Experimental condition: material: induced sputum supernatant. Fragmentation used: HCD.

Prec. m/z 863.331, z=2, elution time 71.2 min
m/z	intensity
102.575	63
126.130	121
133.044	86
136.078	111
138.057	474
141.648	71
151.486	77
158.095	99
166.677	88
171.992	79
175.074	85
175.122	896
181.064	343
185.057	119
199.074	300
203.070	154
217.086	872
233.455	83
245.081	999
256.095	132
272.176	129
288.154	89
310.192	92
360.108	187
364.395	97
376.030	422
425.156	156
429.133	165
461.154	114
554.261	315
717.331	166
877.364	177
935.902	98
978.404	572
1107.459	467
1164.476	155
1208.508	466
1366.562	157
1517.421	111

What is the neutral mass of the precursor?
Computed: 1724.647 Da. Method: (m/z − 1.00728) × 2.

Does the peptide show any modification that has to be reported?
Yes, it bears carbamidomethylation on C9.

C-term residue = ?
Arginine, written R.

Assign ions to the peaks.
133.04 imm C(cam)
136.08 imm Y
158.10 y1-NH3
175.07 DS-CO internal
175.12 y1
185.06 DS-H2O internal
203.07 DS internal
217.09 a2
245.08 b2
360.11 b3
425.16 TC(+57.02)Y internal
429.13 b4-H2O
554.26 y4
717.33 y5
877.36 y6
978.40 y7
1107.46 y8
1208.51 y9

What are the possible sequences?
DEDSATETC(+57.02)YTYDR - high

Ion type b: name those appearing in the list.
b2 and b3.

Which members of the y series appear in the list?
y1, y4, y5, y6, y7, y8 and y9.

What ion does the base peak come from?
Peak m/z 245.081 -> b2: the first 2 residues (DE), charge 1+.